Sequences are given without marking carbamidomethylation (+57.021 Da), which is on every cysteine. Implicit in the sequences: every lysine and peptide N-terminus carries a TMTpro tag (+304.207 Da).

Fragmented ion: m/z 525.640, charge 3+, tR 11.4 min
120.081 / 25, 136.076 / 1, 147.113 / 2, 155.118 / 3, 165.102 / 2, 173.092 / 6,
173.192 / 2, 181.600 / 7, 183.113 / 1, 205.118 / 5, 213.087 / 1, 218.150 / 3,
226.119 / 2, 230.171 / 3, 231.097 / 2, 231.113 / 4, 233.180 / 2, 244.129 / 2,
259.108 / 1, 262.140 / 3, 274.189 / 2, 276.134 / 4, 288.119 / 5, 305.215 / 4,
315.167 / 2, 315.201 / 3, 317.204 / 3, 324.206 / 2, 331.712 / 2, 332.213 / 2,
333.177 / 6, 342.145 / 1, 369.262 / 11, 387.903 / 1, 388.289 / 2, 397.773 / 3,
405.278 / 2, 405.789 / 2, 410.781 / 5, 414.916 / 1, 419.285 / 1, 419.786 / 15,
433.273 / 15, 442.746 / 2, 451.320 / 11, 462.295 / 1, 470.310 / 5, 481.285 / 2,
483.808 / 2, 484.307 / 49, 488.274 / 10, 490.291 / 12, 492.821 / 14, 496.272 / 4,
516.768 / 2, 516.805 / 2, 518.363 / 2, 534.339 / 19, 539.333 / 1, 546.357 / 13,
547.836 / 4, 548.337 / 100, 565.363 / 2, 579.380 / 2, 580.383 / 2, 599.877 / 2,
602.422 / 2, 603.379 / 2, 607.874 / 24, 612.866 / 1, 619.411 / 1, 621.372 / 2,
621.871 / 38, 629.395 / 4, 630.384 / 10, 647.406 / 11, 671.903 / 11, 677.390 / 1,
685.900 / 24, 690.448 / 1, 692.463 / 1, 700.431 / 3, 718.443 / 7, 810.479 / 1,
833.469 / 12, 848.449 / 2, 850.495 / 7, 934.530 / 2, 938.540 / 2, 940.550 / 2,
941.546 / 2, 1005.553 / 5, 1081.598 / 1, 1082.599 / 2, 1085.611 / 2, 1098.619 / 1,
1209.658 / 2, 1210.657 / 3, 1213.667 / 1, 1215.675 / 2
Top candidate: KTEQFQVS
Confidence in the match: 0.98
Mods: only the fixed ones
Elemental formula: C58[13C]14H117N13[15N]4O21
Matched intensity: 47%
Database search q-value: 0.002
Source protein: Inter-alpha-trypsin inhibitor heavy chain H4 (ITIH4, Q3T052)
Neutral mass: 1573.898 Da
Order not fixed by the main ion series: V7-S8
Peaks accounted for: Imm-F = 120.081; y2 = 205.118; internal TE-H2O = 213.087; internal TE = 231.097; internal QF = 276.134; whole tag = 305.215; y3-H2O = 315.167; y3 = 333.177; b1^2+ = 369.262; b2-H2O^2+ = 410.781; b2^2+ = 419.786; b3^2+ = 484.307; b4-H2O^2+ = 539.333; b4^2+ = 548.337; b5-H2O^2+ = 612.866; b5^2+ = 621.871; b6-NH3^2+ = 677.390; b6^2+ = 685.900

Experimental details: Material from Mus musculus was analysed. The sample: multiplex: pooled TMTpro-16plex channels of mixed experimental conditions. The peptides result from digestion with trypsin. Instrument: Orbitrap Eclipse; fragmentation: HCD.